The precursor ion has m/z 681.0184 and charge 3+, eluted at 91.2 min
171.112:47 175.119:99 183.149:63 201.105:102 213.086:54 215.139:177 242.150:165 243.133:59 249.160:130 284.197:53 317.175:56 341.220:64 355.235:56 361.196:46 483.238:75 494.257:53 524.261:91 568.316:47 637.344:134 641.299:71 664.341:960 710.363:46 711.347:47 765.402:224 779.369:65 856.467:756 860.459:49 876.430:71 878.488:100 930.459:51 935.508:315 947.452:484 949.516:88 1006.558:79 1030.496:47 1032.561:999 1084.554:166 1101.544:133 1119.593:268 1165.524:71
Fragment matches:
| m/z | ion |
|---|---|
| 175.12 | y1 |
| 664.34 | y5 |
| 779.37 | y6 |
| 947.45 | y8 |
| 1165.52 | y10 |
| 171.11 | b2 |
| 284.20 | b3 |
| 355.24 | b4 |
| 1030.50 | y9-CH4SO |
| 242.15 | int(GIA) |
| 341.22 | int(GIAV) |
| 494.26 | int(PDPIA) |
| 641.30 | int(PDPIAM(+15.99)) |
Candidate: LGIAVPDPIAM(+15.99)PADPYTQR
ID confidence: probable
Runners-up: none in contention
Mods: oxidation on M11; Formula: C91H145N23O28S; Theoretical neutral mass: 2040.0350 Da; Error: -0.8 ppm; Bond coverage: 8 of 18; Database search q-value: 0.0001

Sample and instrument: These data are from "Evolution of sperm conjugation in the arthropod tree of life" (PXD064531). Sample conditions: organism: Cuerna striata; material: spermatostyles (pooled from several males); extract: SDS-PAGE gel slice, in-gel tryptic digest; fraction: gel slice 2. The digestion used trypsin. The measurements were made on Orbitrap Fusion Lumos.